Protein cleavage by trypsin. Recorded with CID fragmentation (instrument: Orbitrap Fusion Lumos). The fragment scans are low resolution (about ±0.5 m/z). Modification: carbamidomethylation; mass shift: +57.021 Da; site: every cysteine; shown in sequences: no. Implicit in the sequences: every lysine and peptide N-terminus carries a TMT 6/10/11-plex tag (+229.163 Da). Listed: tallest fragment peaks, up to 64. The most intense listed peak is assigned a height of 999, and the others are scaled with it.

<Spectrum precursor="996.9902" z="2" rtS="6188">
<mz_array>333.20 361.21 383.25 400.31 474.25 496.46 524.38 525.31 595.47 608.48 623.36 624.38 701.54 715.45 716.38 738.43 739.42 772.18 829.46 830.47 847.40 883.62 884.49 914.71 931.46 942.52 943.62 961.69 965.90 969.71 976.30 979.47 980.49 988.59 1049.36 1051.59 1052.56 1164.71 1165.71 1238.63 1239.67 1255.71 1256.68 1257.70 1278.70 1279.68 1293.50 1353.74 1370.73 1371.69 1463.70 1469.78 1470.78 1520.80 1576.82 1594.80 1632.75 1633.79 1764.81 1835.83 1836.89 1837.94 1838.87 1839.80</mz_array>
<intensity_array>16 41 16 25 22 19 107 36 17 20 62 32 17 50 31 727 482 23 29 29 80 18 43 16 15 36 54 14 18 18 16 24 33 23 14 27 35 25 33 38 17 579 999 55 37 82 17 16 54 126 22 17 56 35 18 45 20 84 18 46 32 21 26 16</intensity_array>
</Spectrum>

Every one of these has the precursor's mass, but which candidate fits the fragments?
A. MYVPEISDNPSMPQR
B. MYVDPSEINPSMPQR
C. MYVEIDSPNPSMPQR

B, namely MYVDPSEINPSMPQR. Count of matched b and y ions: 12 for A, 15 for B and 12 for C.

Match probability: 0.99
Assignments:
361.21: b1
400.31: y3
524.38: b2
525.31: b2 iso1
623.36: b3
624.38: b3 iso1
715.45: y6
738.43: b4
829.46: y7
942.52: y8
1051.59: b7
1164.71: b8
1238.63: y11-NH3
1239.67: y11-NH3 iso1
1255.71: y11
1278.70: b9
1370.73: y12
1576.82: b12-NH3